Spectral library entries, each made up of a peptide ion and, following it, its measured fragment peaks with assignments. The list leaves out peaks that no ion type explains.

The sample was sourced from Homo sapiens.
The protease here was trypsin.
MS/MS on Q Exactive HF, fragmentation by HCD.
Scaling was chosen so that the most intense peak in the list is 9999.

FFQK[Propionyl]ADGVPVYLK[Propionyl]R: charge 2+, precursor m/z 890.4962
1468.8142, Intensität 447 (y12-NH3)
1357.7946, Intensität 2189 (y11)
1339.7620, Intensität 343 (y11-H2O)
1173.6650, Intensität 4946 (y10)
1128.5614, Intensität 383 (b10-NH3)
1102.6274, Intensität 4611 (y9)
987.6029, Intensität 3842 (y8)
930.5947, Intensität 381 (y7)
831.5108, Intensität 9999 (y6)
814.4706, Intensität 855 (y6-NH3)
734.4226, Intensität 1007 (y12-H2O++)
635.3878, Intensität 1023 (y4)
607.3282, Intensität 937 (b4)
472.3311, Intensität 611 (y3)
460.2568, Intensität 573 (int. FQK[Propionyl])
423.2049, Intensität 973 (b3)
384.2258, Intensität 405 (int. QK[Propionyl]A)
360.1929, Intensität 426 (int. PVY)
359.2427, Intensität 747 (y2)
313.1882, Intensität 1025 (int. QK[Propionyl])
298.2126, Intensität 445 (int. LK[Propionyl])
295.1443, Intensität 776 (b2)
276.1352, Intensität 567 (int. FQ)
270.2182, Intensität 377 (int. LK[Propionyl]-CO)
267.1499, Intensität 1720 (a2)
256.1669, Intensität 500 (int. K[Propionyl]A)
197.1298, Intensität 400 (int. VP)
175.1194, Intensität 2085 (y1)
169.1342, Intensität 335 (int. VP-CO)
136.0762, Intensität 451 (imm(Y))
Assignment confidence: fairly confident